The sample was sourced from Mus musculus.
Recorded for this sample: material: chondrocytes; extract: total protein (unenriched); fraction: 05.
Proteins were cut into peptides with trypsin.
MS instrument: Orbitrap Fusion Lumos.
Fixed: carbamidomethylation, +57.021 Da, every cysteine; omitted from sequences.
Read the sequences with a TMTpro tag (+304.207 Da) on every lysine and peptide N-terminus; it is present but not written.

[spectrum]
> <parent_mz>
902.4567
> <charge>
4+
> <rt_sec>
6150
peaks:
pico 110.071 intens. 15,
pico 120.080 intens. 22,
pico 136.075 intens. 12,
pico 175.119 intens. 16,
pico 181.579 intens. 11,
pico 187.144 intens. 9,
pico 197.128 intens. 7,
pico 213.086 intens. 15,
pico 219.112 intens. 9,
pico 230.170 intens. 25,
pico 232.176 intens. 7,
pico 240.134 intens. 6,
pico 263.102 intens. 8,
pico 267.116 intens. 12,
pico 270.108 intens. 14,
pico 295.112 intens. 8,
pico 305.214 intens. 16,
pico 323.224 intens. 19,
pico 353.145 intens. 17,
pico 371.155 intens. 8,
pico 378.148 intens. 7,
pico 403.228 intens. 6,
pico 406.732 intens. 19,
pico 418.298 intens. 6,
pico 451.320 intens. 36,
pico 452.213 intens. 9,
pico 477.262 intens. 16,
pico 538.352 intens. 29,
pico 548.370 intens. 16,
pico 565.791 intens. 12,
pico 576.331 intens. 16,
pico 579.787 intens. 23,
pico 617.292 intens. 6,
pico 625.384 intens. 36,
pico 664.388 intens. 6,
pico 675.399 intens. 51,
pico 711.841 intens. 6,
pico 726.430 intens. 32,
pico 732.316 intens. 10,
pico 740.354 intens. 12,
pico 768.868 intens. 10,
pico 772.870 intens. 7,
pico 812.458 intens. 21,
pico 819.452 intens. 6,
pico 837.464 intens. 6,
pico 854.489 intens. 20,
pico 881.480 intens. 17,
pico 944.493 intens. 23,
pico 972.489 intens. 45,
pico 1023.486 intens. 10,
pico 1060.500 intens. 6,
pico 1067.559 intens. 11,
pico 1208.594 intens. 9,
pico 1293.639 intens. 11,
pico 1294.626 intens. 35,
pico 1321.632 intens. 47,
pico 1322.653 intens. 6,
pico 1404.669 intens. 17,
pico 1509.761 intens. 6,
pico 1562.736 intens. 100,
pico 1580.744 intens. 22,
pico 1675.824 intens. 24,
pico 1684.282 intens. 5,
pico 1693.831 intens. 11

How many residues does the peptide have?
The peptide has 27 residues.

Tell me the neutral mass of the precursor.
3605.798 Da = 4 × (m/z − 1.00728).

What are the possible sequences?
1) GDVVHCWYTGTLPDGTVFDTNIQTSSK: 0.99

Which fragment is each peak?
1562.736 b(11)-H2O | 675.399 b(4) | 1321.632 b(8) | 972.489 b(6) | 625.384 y(3) | 451.320 y(1) | 726.430 y(4) | 538.352 y(2) | 1675.824 b(12)-H2O | 579.787 b(7) 2+ | 944.493 a(6) | 120.080 imm(F) | 1580.744 b(11) | 812.458 b(5) | 854.489 y(5) | 406.732 b(5) 2+ | 1404.669 b(9)-H2O | 477.262 b(2) | 576.331 b(3) | 305.214 tag ion | 110.071 imm(H) | 213.086 internal-PD | 270.108 internal-PDG | 740.354 b(10) 2+ | 136.075 imm(Y) | 1693.831 b(12) | 1293.639 a(8) | 1023.486 b(16)-H2O 2+ | 371.155 internal-PDGT | 263.102 internal-FD | 837.464 y(5)-NH3 | 711.841 b(9) 2+ | 617.292 internal-PDGTVF

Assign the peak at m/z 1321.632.
The ion observed at m/z 1321.632 is b(8). It represents the first 8 residues (GDVVHCWY), charge 1+.

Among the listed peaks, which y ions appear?
y1, y2, y3, y4 and y5.